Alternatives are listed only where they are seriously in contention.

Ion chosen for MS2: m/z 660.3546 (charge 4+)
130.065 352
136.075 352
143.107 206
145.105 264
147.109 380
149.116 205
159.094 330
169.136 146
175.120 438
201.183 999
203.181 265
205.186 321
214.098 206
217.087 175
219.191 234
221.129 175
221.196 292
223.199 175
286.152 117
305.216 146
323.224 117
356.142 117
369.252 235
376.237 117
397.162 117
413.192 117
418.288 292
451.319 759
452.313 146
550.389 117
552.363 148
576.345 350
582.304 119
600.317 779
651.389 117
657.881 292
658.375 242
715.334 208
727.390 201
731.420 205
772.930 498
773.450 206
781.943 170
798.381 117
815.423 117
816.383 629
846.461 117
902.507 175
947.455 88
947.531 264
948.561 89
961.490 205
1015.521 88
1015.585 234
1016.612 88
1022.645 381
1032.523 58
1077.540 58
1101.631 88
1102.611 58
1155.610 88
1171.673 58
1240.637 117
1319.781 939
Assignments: 136.075: immonium Y; 305.216: cleaved tag; 451.319: y1; 576.345: b5^2+; 582.304: y2-H2O; 600.317: y2; 657.881: b6^2+; 715.334: y3; 731.420: b7^2+; 772.930: b8-H2O^2+; 781.943: b8^2+; 798.381: y4-H2O; 816.383: y4; 846.461: b9-H2O^2+; 1022.645: b4
Interpretation: (itraq8)-K(itraq8)IGDEYFTFITDC(mmts)K(itraq8), firm, 99%
Modifications: an iTRAQ 8-plex tag on the N-terminus, an iTRAQ 8-plex tag on K1, methylthio (MMTS) blocking on C13 and an iTRAQ 8-plex tag on K14
Calculated mass: 2637.3951 Da
Share of listed intensity explained: 33%
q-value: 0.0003
Protein: T-complex protein 1 subunit gamma (CCT3, P49368)
Location: 354-367
Species: Homo sapiens
Observed mass: 2637.389 Da

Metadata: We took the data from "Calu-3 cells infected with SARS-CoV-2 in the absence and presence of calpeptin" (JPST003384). Taxon: Homo sapiens. Recorded for this sample: strain: Calu-3; material: cells. Enzyme: trypsin. Instrument: TripleTOF 5600.